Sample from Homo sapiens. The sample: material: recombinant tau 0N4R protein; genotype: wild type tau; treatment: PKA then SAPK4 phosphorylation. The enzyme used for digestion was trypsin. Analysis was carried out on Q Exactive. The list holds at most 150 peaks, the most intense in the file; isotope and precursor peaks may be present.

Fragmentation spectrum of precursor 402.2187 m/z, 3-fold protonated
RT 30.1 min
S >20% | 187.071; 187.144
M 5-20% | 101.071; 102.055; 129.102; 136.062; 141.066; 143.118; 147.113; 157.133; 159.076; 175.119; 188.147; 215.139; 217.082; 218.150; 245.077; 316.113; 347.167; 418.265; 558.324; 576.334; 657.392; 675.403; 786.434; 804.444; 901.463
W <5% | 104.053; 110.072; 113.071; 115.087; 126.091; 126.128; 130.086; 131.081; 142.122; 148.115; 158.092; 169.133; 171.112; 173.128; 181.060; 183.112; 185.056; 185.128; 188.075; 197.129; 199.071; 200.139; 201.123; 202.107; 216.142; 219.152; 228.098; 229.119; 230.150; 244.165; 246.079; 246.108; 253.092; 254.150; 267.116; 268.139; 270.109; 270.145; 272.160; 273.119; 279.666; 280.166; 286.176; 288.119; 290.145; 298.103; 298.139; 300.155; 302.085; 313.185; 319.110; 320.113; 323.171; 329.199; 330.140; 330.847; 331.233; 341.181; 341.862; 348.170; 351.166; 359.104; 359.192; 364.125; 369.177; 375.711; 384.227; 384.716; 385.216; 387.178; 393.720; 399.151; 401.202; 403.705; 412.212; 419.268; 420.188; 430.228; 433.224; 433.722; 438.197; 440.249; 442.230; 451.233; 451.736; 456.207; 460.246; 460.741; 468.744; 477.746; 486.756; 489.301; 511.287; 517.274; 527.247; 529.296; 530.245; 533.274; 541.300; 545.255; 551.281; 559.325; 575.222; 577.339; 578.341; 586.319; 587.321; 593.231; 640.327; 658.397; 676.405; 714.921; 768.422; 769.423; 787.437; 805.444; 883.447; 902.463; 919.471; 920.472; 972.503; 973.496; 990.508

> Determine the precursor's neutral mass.
1203.634 Da; that is (m/z − 1.00728) times 3.

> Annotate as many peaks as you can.
y1 +K at 147.113, y2 +A at 218.150, y3 +L at 331.233, y4 +S at 418.265, y5 +A at 489.301, y6 +S at 576.334, y7 +V at 675.403, y8 +E at 804.444, y9 +D at 919.471, y10 +A at 990.508, b2 +TL at 215.139, b3 +A at 286.176, b5 +DE at 530.245, y1-H2O at 129.102, y1-NH3 at 130.086, y2-H2O at 200.139, y2-NH3 at 201.123, y6-H2O at 558.324, y6-H2O^2 at 279.666, y7-H2O at 657.392, y7-H2O^2 at 329.199, y8-H2O at 786.434, y8-H2O^2 at 393.720, y9-H2O at 901.463, y9-H2O^2 at 451.233, y10-H2O at 972.503, y10-H2O^2 at 486.756, b2-H2O at 197.129, a2 at 187.144, int SA-CO at 131.081, int SA-H2O at 141.066, int LA-CO at 157.133, int SA at 159.076, int LA at 185.128, int AD at 187.071, int DE-CO at 217.082, int SAS-H2O at 228.098, int EV at 229.119, int DE at 245.077, int SAS at 246.108, int ASL-H2O at 254.150, int ASL at 272.160, int ADE-H2O at 298.103, int LAD at 300.155, int ADE at 316.113, int SASL at 359.192, E immonium at 102.055, y1 M+1 at 148.115, int AD M+1 at 188.075, a2 M+1 at 188.147, b2 M+1 at 216.142, y2 M+1 at 219.152, int DE M+1 at 246.079, y6-H2O^2 M+1 at 280.166, y4 M+1 at 419.268, y9-H2O^2 M+1 at 451.736, y6-H2O M+1 at 559.325, y6 M+1 at 577.339, y6 M+2 at 578.341, y7-H2O M+1 at 658.397, y7 M+1 at 676.405, y8-H2O M+1 at 787.437, y8 M+1 at 805.444, y9-H2O M+1 at 902.463, y9 M+1 at 920.472

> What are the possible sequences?
TLADEVSASLAK (0.99)

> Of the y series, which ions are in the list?
y1, y2, y3, y4, y5, y6, y7, y8, y9 and y10.